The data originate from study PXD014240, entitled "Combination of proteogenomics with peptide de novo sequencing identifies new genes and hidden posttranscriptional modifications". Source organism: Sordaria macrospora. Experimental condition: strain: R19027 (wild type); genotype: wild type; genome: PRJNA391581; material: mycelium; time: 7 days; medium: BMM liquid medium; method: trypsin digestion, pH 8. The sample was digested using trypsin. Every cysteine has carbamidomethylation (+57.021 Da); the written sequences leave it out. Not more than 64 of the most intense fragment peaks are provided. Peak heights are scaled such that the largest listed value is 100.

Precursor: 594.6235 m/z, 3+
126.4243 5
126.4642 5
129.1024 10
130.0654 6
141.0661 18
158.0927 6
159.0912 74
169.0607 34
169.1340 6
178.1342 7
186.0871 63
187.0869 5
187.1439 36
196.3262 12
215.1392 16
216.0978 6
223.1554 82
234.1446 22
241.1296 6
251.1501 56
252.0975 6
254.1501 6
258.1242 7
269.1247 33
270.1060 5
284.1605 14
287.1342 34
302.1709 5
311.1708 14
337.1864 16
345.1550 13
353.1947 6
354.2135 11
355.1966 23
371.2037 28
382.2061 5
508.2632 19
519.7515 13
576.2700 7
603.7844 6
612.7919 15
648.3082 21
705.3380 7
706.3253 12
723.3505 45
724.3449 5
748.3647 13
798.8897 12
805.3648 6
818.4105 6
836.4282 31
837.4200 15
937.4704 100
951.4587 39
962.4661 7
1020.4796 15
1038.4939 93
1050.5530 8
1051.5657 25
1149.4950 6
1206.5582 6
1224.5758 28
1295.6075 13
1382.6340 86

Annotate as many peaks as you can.
1038.4939 = y9, 1382.6340 = y12, 159.0912 = imm W, 186.0871 = b2, 723.3505 = y6, 951.4587 = y8, 187.1439 = int(TL-CO), 287.1342 = b3, 169.0607 = b2-NH3, 269.1247 = b3-H2O, 836.4282 = y7, 371.2037 = y3, 1224.5758 = y10, 234.1446 = y2, 648.3082 = y11++, 508.2632 = y4, 215.1392 = int(TL), 1020.4796 = y9-H2O, 612.7919 = y10++, 284.1605 = int(TLS-H2O), 519.7515 = y9++, 1295.6075 = y11, 748.3647 = y13++, 345.1550 = int(SAW), 706.3253 = b13++, 798.8897 = y14++, 129.1024 = y1-H2O, 705.3380 = y6-H2O, 258.1242 = int(AW), 158.0927 = a2, 603.7844 = y10-H2O++, 353.1947 = y3-H2O, 1206.5582 = y10-H2O, 216.0978 = int(NT), 302.1709 = int(TLS), 382.2061 = b4-H2O, 270.1060 = b3-NH3

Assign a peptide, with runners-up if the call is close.
- ANTLSAWSDLQSHHSK: firm, 99%

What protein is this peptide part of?
Glucose-6-phosphate isomerase (SMACR_00816, A0A8S9A3C7), residues 4 to 19.

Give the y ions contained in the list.
y2, y3, y4, y6, y7, y8, y9, y10, y11, y12, y13 and y14.

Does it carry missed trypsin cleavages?
None were missed.

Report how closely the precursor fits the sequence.
m/z calculated: 594.6237. Resulting error: -0.3 ppm.